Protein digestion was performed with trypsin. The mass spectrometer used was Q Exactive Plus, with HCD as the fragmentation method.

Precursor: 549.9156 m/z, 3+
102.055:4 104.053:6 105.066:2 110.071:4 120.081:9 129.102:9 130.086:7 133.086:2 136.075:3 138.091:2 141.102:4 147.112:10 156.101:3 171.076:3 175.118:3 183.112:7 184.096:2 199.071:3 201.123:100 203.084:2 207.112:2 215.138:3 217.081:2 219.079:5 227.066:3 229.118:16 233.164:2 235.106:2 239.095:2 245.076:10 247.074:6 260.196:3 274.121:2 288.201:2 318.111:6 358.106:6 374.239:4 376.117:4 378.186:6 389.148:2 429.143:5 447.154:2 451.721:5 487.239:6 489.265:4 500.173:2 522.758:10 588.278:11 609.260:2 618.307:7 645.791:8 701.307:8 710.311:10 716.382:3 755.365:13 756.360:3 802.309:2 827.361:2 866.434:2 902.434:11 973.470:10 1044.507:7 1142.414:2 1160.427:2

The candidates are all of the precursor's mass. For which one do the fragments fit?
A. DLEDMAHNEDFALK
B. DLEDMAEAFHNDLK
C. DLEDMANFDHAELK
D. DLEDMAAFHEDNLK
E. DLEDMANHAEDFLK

Candidate D. Matching b and y ions: 10 for A, 11 for B, 10 for C, 17 for D and 10 for E.

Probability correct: 99%
Peak annotations: 147.112 -> y1 | 260.196 -> y2 | 374.239 -> y3 | 489.265 -> y4 | 618.307 -> y5 | 755.365 -> y6 | 378.186 -> y6^2 | 902.434 -> y7 | 451.721 -> y7^2 | 973.470 -> y8 | 487.239 -> y8^2 | 1044.507 -> y9 | 522.758 -> y9^2 | 588.278 -> y10^2 | 645.791 -> y11^2 | 710.311 -> y12^2 | 229.118 -> b2 | 129.102 -> y1-H2O | 130.086 -> y1-NH3 | 701.307 -> y12-H2O^2 | 201.123 -> a2 | 203.084 -> MA internal | 217.081 -> ED-CO internal | 219.079 -> DM-CO internal | 227.066 -> ED-H2O internal | 245.076 -> ED internal | 247.074 -> DM internal | 274.121 -> MAA internal | 318.111 -> DMA internal | 358.106 -> EDM-H2O internal | 376.117 -> EDM internal | 389.148 -> DMAA internal | 447.154 -> EDMA internal | 102.055 -> imm. E | 104.053 -> imm. M | 110.071 -> imm. H | 120.081 -> imm. F